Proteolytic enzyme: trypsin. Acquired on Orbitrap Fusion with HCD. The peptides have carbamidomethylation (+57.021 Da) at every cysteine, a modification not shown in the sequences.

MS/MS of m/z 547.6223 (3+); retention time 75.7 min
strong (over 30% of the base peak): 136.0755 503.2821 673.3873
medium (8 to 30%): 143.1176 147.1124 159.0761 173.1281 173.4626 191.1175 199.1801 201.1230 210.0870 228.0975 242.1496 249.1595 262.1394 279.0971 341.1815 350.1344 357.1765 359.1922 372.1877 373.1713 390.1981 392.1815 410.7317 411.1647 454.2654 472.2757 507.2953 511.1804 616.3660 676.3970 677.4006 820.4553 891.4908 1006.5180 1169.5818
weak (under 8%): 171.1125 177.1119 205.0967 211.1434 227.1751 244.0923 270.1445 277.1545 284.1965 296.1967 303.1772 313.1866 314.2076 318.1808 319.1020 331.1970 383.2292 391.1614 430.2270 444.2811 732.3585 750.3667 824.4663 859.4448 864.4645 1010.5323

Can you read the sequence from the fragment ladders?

The uncharged mass of the precursor at m/z 547.6223 (3+) is 1639.845 Da.

The y ions, taken from the C-terminus, build up from water plus a proton (19.018):
y1 147.1124: +128.0946 = K
y2 262.1394: +115.0270 = D
y3 390.1981: +128.0587 = Q
y4 503.2821: +113.0840 = L/I
y5 616.3660: +113.0839 = L/I
y6 673.3873: +57.0213 = G
y7 820.4553: +147.0680 = F
y8 891.4908: +71.0355 = A
y9 1006.5180: +115.0272 = D
y10 1169.5818: +163.0638 = Y
Remainder from the last y ion to MH+: 471.27 = an open gap

The b series is read from the N-terminus and starts from a proton (1.007):
b2 159.0761: +158.0688 = maybe A + S, or G + T; order not shown
b4 359.1922: +200.1161 = maybe L/I + S, or T + V; order not shown
b5 472.2757: +113.0835 = L/I
b7 750.3667: +278.0910 = maybe D + Y, or F + M, or M + M(+15.99); order not shown

Reading, N- to C-terminus: <gap 158.0688><gap 200.1161>LYDAFGLLQDK (unresolved stretches are given as masses). Any L could be I.

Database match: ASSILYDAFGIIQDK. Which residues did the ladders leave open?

158.0688 Da is AS, whose residues add up to 158.069.
200.1161 Da is SI, whose residues add up to 200.116.
The whole peptide comes to 1639.846 Da, against 1639.845 measured.

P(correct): 0.99
Identified fragments:
y6	673.3873
y4	503.2821
imm(Y)	136.0755
y3	390.1981
y7	820.4553
y2	262.1394
int. SI-28	173.1281
y3-17	373.1713
b4-18	341.1815
y3-18	372.1877
int. GI-28	143.1176
y5	616.3660
int. YD	279.0971
b2	159.0761
b3-18	228.0975
int. IQ	242.1496
int. SI	201.1230
int. LY-28	249.1595
int. LYD	392.1815
int. IQD	357.1765
y1	147.1124
int. IL-28	199.1801
y9	1006.5180
b4	359.1922
y10	1169.5818
y8	891.4908
int. YDA	350.1344
b5	472.2757
y7^2+	410.7317
b5-18	454.2654
a4	331.1970
int. GII	284.1965
int. SIL	314.2076
b7	750.3667
a5	444.2811
int. IL	227.1751
int. LY	277.1545
int. FGI	318.1808
int. GI	171.1125
int. QD	244.0923
int. FG	205.0967
int. SIL-18	296.1967
int. DAFG	391.1614
b7-18	732.3585